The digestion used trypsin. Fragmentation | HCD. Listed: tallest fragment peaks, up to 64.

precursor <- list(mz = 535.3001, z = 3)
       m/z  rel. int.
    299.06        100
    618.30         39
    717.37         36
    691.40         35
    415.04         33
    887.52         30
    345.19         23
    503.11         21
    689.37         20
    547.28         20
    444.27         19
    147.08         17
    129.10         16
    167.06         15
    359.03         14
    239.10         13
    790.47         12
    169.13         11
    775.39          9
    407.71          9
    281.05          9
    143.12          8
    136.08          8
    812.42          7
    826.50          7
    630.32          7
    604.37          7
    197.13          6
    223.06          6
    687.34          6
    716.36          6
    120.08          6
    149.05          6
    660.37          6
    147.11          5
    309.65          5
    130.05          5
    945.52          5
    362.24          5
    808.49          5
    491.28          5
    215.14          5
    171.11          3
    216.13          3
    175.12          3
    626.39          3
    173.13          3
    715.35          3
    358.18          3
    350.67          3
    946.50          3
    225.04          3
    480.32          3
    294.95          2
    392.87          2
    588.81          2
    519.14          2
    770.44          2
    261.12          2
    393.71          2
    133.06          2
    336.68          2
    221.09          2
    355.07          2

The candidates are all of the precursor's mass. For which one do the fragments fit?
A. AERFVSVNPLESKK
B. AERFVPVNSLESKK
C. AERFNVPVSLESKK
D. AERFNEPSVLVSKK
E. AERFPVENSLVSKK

C, sequence AERFNVPVSLESKK.

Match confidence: high
Explained peaks: 120.08 = Imm-F, 129.10 = y1-H2O, 147.11 = y1, 309.65 = b5^2+, 350.67 = b6-NH3^2+, 362.24 = y3, 407.71 = b7^2+, 444.27 = y8^2+, 491.28 = y4, 604.37 = y5, 618.30 = b5, 689.37 = a6, 691.40 = y6, 717.37 = b6, 790.47 = y7, 887.52 = y8